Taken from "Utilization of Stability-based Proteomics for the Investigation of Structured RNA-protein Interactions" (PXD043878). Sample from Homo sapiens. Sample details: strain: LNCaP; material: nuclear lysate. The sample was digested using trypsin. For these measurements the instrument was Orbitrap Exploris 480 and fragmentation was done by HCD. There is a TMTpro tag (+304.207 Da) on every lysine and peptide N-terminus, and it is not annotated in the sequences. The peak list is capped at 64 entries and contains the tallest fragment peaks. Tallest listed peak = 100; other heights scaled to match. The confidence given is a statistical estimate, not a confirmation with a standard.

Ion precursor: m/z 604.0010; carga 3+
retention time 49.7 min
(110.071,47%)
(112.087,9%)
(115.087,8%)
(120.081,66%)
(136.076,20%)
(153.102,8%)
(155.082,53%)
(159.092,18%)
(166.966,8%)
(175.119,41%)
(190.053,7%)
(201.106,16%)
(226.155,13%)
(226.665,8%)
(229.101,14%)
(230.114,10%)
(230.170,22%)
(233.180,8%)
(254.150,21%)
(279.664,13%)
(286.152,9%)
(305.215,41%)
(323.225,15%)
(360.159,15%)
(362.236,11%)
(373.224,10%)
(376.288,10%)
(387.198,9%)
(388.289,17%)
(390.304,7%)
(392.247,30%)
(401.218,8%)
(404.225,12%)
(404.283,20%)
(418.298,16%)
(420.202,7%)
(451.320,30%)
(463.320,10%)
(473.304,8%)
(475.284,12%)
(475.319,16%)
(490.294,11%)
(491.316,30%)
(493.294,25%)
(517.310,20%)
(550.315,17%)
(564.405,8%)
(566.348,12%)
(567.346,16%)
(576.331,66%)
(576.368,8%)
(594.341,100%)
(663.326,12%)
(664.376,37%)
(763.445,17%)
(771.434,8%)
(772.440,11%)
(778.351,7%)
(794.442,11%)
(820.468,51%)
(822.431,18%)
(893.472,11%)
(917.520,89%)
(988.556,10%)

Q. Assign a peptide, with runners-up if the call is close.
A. STTPMAPGVFLTQR - firm, 99%

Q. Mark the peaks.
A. R-NH3 immonium at 112.087 | F immonium at 120.081 | int PG at 155.082 | y1 at 175.119 | int PM-CO at 201.106 | int PM at 229.101 | int TQ at 230.114 | int PGV at 254.150 | y2-NH3 at 286.152 | intact tag at 305.215 | y6-H2O++ at 373.224 | y3-NH3 at 387.198 | b1 at 392.247 | int PGVF at 401.218 | y3 at 404.225 | b2-H2O at 475.284 | b2 at 493.294 | y4 at 517.310 | a3 at 566.348 | b3-H2O at 576.331 | b3 at 594.341 | y5 at 664.376 | y6 at 763.445 | a5 at 794.442 | y7 at 820.468 | b5 at 822.431 | b6 at 893.472 | y8 at 917.520 | y9 at 988.556